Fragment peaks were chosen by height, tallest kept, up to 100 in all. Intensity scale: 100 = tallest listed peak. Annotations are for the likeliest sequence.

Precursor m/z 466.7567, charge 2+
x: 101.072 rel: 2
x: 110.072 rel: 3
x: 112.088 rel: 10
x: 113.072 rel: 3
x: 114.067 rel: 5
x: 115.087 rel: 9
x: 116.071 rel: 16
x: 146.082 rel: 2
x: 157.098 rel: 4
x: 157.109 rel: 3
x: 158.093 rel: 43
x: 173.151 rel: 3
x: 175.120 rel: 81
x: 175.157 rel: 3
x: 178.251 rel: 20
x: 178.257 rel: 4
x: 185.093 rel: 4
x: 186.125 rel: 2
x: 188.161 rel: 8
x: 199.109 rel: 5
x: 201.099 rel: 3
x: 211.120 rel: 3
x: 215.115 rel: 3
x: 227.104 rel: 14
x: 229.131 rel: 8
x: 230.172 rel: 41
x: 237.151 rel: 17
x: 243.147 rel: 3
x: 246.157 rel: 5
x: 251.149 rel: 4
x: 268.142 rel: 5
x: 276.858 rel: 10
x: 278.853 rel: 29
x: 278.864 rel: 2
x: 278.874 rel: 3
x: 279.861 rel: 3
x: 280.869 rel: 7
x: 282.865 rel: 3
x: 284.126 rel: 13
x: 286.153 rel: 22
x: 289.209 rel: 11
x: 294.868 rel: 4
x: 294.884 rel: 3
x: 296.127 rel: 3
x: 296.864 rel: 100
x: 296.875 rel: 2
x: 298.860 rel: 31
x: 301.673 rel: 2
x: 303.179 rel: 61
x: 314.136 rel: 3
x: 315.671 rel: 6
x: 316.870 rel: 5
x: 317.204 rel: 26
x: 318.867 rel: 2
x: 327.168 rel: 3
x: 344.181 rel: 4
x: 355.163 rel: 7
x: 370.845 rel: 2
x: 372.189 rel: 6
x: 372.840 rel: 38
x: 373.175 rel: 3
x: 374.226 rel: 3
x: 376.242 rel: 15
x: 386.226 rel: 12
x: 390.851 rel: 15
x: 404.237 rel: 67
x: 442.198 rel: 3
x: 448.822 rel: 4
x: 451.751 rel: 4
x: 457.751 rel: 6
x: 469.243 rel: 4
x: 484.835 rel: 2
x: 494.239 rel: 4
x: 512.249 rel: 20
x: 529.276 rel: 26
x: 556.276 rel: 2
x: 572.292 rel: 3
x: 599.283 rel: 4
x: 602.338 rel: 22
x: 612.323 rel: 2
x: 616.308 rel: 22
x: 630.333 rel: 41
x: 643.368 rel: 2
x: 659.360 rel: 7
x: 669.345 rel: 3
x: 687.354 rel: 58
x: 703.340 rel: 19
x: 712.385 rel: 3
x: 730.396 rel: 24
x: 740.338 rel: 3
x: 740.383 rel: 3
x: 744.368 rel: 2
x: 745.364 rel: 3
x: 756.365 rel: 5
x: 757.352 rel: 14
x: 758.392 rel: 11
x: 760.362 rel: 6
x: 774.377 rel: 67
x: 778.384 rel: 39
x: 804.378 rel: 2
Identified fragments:
175.120,y1 +R
246.157,y2 +A
303.179,y3 +G
529.276,y5 +PE
616.308,y6 +S
317.204,b1 +[TMT6plex]-S
404.237,b2 +S
630.333,b4 +PE
687.354,b5 +G
758.392,b6 +A
157.109,y1-H2O
158.093,y1-NH3
229.131,y2-NH3
286.153,y3-NH3
512.249,y5-NH3
599.283,y6-NH3
386.226,b2-H2O
612.323,b4-H2O
669.345,b5-H2O
740.383,b6-H2O
289.209,a1
376.242,a2
602.338,a4
659.360,a5
730.396,a6
457.751,p-H2O++
157.098,SP-CO internal
185.093,SP internal
199.109,PE-CO internal
227.104,PE internal
284.126,PEG internal
296.127,SPE-H2O internal
314.136,SPE internal
355.163,PEGA internal
112.088,immonium R-NH3
230.172,cleaved tag
Suggested sequence: [TMT6plex]-SSPEGAR
Estimated confidence: 98%
Modifications: a TMT 6/10/11-plex tag on the N-terminus
Calculated monoisotopic mass: 931.4926 Da
Precursor error: +6.7 ppm
Measured neutral mass: 931.499 Da
Order not fixed by the main ion series: P3-E4

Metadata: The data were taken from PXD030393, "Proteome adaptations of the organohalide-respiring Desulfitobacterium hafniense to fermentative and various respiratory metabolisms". Origin (species): Desulfitobacterium hafniense DCB-2. Conditions of this sample: strain: DCB-2; material: cells; extract: OFF-Gel peptide fraction; fraction: 07. Peptides were generated by digestion with trypsin. MS/MS on Orbitrap Fusion Lumos, fragmentation by HCD.